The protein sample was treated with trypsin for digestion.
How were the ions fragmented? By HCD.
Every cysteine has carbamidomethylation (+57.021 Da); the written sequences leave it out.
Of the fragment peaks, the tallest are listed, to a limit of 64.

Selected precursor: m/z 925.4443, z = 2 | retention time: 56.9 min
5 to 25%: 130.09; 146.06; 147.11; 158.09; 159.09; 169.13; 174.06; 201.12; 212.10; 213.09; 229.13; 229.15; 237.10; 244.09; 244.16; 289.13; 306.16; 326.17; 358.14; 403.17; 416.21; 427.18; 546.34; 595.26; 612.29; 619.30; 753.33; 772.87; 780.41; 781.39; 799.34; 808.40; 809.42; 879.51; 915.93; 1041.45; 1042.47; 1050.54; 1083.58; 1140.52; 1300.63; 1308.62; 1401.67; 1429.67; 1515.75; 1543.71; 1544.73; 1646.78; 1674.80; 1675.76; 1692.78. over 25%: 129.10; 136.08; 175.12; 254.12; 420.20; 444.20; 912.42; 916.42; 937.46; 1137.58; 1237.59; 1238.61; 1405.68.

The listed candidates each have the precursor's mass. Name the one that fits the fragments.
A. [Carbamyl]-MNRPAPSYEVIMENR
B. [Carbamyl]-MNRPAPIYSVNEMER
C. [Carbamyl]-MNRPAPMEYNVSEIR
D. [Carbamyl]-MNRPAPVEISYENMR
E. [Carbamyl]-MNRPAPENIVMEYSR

[Carbamyl]-MNRPAPVEISYENMR (D). How many b and y ions match? 8 for A, 8 for B, 8 for C, 15 for D and 9 for E.

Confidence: probable
Peak assignments: Imm-Y at 136.08; y1-NH3 at 158.09; y1 at 175.12; int IS at 201.12; int EN at 244.09; y2-NH3 at 289.13; y2 at 306.16; int PVE at 326.17; y3-NH3 at 403.17; y3 at 420.20; y10^2 at 619.30; b13^2 at 772.87; y13^2 at 781.39; y6 at 799.34; y7 at 912.42; precursor-H2O^2 at 916.42; y8 at 1041.45; y9 at 1140.52; y10 at 1237.59; y11 at 1308.62; y12 at 1405.68; b13 at 1544.73; b14 at 1675.76